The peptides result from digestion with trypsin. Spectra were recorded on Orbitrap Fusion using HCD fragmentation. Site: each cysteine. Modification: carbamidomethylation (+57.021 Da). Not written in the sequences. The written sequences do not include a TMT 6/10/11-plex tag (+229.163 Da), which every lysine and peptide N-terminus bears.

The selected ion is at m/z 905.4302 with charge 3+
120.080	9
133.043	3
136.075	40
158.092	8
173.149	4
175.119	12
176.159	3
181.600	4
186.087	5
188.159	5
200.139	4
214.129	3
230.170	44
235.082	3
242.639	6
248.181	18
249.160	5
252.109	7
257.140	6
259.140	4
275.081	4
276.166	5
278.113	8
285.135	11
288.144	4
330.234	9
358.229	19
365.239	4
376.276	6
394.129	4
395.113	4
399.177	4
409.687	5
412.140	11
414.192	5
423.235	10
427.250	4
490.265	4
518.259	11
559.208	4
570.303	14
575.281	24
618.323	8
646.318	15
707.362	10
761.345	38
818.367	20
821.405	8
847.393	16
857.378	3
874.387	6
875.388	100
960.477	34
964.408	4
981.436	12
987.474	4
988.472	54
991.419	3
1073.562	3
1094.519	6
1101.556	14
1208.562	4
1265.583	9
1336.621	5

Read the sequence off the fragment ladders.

The precursor at m/z 905.4302 with charge 3+ has a neutral mass of 2713.269 Da.

y series, read from the C-terminus, starting from water plus a proton (19.018):
y1 175.119: +156.101 = R
y2 276.166: +101.047 = T
y3 423.235: +147.069 = F
y4 570.303: +147.068 = F
y5 707.362: +137.059 = H
y6 821.405: +114.043 = N
y7 981.436: +160.031 = C(+57.02)
y8 1094.519: +113.083 = L/I
y9 1208.562: +114.043 = N
y10 1265.583: +57.021 = G
y11 1336.621: +71.038 = A
Last y ion to MH+: 1377.66 = a gap of unknown composition

b ions: N-terminus first, starting mass one proton (1.007):
b1 358.229: +357.222 = Q with the terminal +229.16
b2 518.259: +160.030 = C(+57.02)
b3 575.281: +57.022 = G
b4 646.318: +71.037 = A
b5 761.345: +115.027 = D
b6 818.367: +57.022 = G
b7 875.388: +57.021 = G
b8 988.472: +113.084 = L/I
b9 1101.556: +113.084 = L/I

Between the cleavages of b 1101.556 and y 1336.621, by the precursor mass: 277.11 = possibly N + Y (order not shown)

These steps get as far as QCGADGGLL(277.11 Da)AGNLCNHFFTR, leaving the gaps open. L stands for leucine or isoleucine, which have the same mass.

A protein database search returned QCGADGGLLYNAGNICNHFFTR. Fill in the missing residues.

Gap 277.11 -> YN (277.106)
The whole peptide comes to 2713.269 Da, against 2713.269 measured.

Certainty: 99%
Ions assigned: 875.388: b(7); 988.472: b(8); 230.170: intact tag; 136.075: imm Y; 761.345: b(5); 960.477: a(8); 575.281: b(3); 818.367: b(6); 358.229: b(1); 847.393: a(7); 646.318: b(4); 1101.556: b(9); 570.303: y(4); 175.119: y(1); 981.436: y(7); 518.259: b(2); 285.135: internal-HF; 412.140: internal-CNH; 423.235: y(3); 707.362: y(5); 1265.583: y(10); 330.234: a(1); 120.080: imm F; 618.323: a(4); 821.405: y(6); 278.113: internal-YN; 158.092: y(1)-NH3; 252.109: internal-NH; 257.140: internal-HF-CO; 1094.519: y(8); 276.166: y(2); 186.087: internal-NA; 1336.621: y(11); 399.177: internal-NHF; 490.265: a(2); 1208.562: y(9); 259.140: y(2)-NH3; 559.208: internal-CNHF; 964.408: y(7)-NH3; 275.081: internal-CN; 857.378: b(7)-H2O; 1073.562: a(9); 133.043: imm C(cam)